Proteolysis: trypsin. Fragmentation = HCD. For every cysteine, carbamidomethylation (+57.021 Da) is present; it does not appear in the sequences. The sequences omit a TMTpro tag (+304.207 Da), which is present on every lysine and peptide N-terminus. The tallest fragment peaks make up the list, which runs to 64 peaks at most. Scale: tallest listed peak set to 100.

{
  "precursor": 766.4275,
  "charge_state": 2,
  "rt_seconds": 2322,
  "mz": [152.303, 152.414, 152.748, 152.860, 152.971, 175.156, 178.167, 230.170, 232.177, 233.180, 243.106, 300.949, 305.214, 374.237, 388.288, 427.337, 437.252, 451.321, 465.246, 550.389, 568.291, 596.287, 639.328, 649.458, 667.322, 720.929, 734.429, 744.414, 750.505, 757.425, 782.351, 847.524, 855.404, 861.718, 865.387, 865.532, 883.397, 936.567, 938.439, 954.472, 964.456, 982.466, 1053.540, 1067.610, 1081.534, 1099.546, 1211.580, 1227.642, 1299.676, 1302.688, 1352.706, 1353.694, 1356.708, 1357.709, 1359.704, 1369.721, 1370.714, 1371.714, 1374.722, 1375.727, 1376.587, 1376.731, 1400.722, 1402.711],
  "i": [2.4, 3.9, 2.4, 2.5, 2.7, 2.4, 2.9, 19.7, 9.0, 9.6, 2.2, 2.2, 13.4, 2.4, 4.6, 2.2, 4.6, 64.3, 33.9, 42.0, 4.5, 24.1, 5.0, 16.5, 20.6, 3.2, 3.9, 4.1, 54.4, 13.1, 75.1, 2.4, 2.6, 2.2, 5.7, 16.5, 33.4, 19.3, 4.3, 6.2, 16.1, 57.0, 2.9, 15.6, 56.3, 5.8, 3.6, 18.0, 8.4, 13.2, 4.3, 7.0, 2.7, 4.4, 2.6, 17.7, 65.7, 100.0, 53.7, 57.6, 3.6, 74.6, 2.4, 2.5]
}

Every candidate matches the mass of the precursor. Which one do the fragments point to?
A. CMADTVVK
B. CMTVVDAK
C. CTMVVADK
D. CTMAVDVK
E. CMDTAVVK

Candidate A.

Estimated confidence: almost certain
Peak assignments:
305.214 cleaved tag
437.252 a1
451.321 y1
465.246 b1
550.389 y2
568.291 a2
596.287 b2
639.328 a3
649.458 y3
667.322 b3
750.505 y4
757.425 precursor-H2O++
782.351 b4
847.524 y5-H2O
855.404 a5
865.387 b5-H2O
865.532 y5
883.397 b5
936.567 y6
954.472 a6
964.456 b6-H2O
982.466 b6
1053.540 a7
1067.610 y7
1081.534 b7